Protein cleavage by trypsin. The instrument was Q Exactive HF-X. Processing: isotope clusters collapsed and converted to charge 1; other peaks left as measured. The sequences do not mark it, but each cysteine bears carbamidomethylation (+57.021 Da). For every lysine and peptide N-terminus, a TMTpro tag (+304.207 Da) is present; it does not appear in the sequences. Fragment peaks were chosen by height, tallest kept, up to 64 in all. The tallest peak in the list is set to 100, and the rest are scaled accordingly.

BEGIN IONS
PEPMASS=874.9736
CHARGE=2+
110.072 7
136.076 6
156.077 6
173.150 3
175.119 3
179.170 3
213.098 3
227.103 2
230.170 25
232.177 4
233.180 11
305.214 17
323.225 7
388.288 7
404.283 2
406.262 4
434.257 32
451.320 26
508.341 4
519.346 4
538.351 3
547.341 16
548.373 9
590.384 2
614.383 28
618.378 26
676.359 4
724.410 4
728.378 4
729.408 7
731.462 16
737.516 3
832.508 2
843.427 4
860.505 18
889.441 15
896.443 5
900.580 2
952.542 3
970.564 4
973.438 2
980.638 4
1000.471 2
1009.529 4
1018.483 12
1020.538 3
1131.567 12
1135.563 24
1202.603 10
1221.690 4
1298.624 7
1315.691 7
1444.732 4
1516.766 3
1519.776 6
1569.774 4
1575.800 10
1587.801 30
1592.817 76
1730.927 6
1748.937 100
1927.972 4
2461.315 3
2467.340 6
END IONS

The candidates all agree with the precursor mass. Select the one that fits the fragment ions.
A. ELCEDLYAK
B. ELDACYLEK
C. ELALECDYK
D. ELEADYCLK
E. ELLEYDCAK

C, namely ELALECDYK.

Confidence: 99%
Ion assignments: 136.076 -> Imm-Y, 305.214 -> tag ion, 406.262 -> a1, 434.257 -> b1, 451.320 -> y1, 519.346 -> a2, 547.341 -> b2, 590.384 -> a3, 614.383 -> y2, 618.378 -> b3, 729.408 -> y3, 731.462 -> b4, 832.508 -> a5, 860.505 -> b5, 889.441 -> y4, 1000.471 -> y5-H2O, 1018.483 -> y5, 1020.538 -> b6, 1131.567 -> y6, 1135.563 -> b7, 1202.603 -> y7, 1298.624 -> b8, 1315.691 -> y8, 1748.937 -> precursor